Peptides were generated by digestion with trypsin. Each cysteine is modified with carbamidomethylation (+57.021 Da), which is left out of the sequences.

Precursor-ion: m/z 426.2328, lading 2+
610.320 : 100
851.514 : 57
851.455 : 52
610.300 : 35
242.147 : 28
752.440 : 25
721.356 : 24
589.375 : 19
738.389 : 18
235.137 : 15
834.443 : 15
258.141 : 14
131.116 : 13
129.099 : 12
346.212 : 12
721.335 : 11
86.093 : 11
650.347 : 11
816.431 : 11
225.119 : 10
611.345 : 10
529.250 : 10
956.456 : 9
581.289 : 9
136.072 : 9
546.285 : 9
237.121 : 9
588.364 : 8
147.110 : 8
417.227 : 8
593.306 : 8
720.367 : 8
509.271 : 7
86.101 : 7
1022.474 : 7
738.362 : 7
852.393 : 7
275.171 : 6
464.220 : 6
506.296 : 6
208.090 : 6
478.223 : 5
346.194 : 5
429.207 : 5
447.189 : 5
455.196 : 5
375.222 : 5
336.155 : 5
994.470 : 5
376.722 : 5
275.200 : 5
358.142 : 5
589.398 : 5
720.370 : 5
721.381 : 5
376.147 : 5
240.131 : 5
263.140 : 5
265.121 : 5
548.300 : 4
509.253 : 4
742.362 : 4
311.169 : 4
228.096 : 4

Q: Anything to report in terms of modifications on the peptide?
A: No modifications to list.

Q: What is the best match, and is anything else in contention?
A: LQTYAQK
Estimated confidence: 0.99

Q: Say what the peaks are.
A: immonium L/I 86.093, y1 147.110, b2 242.147, y2-NH3 258.141, y2 275.171, TYA internal 336.155, y3 346.212, precursor-H2O^2 417.227, y4 509.271, y5 610.320, y6-H2O 720.367, y6-NH3 721.356, y6 738.389, precursor 851.455

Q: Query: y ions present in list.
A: y1, y2, y3, y4, y5 and y6.

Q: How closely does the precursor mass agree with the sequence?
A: Taking 426.2347 as the calculated m/z, the error equals -4.5 ppm.

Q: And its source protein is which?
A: Valine--tRNA ligase (valS, P56000, Helicobacter pylori), residues 768 to 774.

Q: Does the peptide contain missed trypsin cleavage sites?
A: Missed cleavages: none.